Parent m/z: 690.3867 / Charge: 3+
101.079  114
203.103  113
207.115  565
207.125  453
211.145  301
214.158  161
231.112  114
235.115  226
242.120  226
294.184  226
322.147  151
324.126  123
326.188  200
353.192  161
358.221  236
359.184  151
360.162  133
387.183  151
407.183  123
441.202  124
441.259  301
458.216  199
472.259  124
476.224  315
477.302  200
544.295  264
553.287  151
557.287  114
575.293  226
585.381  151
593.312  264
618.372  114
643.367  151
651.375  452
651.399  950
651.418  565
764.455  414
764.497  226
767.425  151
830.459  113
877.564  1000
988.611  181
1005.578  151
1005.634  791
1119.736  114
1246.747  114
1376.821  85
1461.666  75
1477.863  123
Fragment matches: y2 +FK 294.184 | y5 +PLF 651.375 | y7 +LL 877.564 | y10 +QLQ 1246.747 | b6-H2O 575.293 | a2 207.115
Rank 1: SFSTAVTEQLQLLPLFFK (0.60)

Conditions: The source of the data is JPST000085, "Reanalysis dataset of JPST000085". The sample originates from Homo sapiens. Experimental condition: strain: 585A1 induced pluripotent stem cell line; material: cells. Digestion enzyme: trypsin. Acquisition was done on TripleTOF 5600.